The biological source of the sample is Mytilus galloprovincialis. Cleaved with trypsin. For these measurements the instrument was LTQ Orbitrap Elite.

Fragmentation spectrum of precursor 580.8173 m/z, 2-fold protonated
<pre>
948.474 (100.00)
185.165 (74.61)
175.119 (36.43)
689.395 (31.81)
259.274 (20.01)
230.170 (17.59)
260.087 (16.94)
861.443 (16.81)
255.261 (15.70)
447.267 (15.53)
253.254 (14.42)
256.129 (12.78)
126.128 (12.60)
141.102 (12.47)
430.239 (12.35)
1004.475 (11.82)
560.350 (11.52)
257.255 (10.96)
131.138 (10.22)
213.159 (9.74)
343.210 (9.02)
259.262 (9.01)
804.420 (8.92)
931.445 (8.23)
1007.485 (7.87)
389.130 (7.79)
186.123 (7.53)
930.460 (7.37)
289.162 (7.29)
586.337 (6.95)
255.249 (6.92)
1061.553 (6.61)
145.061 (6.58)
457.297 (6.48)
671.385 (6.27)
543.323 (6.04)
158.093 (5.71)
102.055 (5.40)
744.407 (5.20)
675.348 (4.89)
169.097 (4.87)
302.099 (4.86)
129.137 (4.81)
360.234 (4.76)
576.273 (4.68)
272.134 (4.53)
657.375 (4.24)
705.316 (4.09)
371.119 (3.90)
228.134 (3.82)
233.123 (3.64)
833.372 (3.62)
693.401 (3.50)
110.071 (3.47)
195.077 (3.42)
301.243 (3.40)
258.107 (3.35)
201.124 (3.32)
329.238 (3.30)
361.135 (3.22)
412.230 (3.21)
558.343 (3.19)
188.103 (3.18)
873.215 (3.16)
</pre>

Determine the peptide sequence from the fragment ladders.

Precursor at m/z 580.8173 and 2+, hence neutral mass 1159.620 Da.

Beginning at water plus a proton (19.018), read the y ions from the C-terminus:
y1 175.119: +156.101 = R
y2 360.234: +185.115 = K(+57.02)
y3 447.267: +87.033 = S
y4 560.350: +113.083 = L/I
y5 689.395: +129.045 = E
y6 804.420: +115.025 = D
y7 861.443: +57.023 = G
y8 948.474: +87.031 = S
y9 1061.553: +113.079 = L/I
Subtract the last y ion from the whole peptide (MH+): 99.07 = V

It matches VISGDELSK[+57.0215]R, which is 1159.620 Da by calculation. These steps cannot tell L from I.

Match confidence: 90%
Peak annotations: 175.119: y1, 360.234: y2, 447.267: y3, 560.350: y4, 689.395: y5, 804.420: y6, 861.443: y7, 948.474: y8, 1061.553: y9, 213.159: b2, 158.093: y1-NH3, 343.210: y2-NH3, 430.239: y3-NH3, 543.323: y4-NH3, 671.385: y5-H2O, 930.460: y8-H2O, 931.445: y8-NH3, 185.165: a2, 145.061: int. SG, 201.124: int. IS, 260.087: int. SGD, 302.099: int. GDE, 389.130: int. SGDE, 102.055: immonium E